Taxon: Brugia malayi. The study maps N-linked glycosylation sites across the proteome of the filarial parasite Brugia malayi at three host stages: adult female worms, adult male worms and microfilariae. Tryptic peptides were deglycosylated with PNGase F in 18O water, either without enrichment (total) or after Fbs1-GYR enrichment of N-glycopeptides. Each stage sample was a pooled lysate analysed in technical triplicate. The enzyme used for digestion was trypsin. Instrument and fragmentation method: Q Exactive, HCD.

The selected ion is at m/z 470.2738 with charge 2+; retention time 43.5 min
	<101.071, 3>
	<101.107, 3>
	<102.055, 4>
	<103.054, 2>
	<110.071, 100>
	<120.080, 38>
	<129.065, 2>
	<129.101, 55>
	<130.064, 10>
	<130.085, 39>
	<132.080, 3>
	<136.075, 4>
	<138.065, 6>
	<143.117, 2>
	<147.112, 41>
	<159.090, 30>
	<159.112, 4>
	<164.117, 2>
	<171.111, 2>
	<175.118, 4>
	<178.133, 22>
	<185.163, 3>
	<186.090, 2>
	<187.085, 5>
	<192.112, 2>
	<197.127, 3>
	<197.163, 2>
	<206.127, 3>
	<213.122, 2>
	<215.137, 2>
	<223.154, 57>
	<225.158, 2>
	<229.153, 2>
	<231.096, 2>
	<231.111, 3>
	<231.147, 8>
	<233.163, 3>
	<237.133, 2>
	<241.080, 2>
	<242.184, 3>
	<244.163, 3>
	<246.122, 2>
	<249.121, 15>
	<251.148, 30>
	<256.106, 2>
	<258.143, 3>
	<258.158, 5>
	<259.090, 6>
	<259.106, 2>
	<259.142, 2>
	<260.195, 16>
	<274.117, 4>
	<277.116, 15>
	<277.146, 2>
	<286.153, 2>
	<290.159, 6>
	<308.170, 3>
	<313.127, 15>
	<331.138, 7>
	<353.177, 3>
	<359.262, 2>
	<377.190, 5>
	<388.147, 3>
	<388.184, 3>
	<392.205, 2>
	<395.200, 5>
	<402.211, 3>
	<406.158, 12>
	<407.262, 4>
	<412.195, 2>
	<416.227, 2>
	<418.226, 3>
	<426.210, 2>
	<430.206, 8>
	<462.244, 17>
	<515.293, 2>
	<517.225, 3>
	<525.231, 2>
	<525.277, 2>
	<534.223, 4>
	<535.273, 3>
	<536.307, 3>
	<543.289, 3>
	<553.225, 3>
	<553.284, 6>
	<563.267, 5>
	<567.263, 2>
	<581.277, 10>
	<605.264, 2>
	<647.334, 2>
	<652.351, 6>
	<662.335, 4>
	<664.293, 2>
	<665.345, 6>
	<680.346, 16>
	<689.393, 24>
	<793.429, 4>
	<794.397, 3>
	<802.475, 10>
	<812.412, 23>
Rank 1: HIGSWVIK - 99%
Error: -0.8 ppm
Matched intensity: 63%
Taxon: Brugia malayi
Neutral mass: 938.533 Da
Residues whose order the peaks leave open: none
What each peak is: 101.11 [immonium K]; 110.07 [immonium H]; 129.10 [y1-H2O]; 130.09 [y1-NH3]; 143.12 [internal IG-CO]; 147.11 [y1]; 159.09 [immonium W]; 171.11 [internal IG]; 223.15 [a2]; 242.18 [y2-H2O]; 246.12 [internal SW-CO]; 251.15 [b2]; 256.11 [internal SW-H2O]; 258.14 [internal IGS]; 258.16 [internal WV-CO]; 260.20 [y2]; 274.12 [internal SW]; 286.15 [internal WV]; 290.16 [b3-H2O]; 308.17 [b3]; 313.13 [internal GSW-H2O]; 331.14 [internal GSW]; 359.26 [y3]; 377.19 [b4-H2O]; 395.20 [b4]; 430.21 [internal GSWV]; 553.28 [a5]; 563.27 [b5-H2O]; 581.28 [b5]; 652.35 [a6]; 662.34 [b6-H2O]; 680.35 [b6]; 689.39 [y6]; 793.43 [b7]; 802.48 [y7]
Apparently also in the isolation window: KFEEFLK (2+), giving 407.26 [y3]; 536.31 [y4]; 665.35 [y5]; 794.40 [b6]; 812.41 [y6]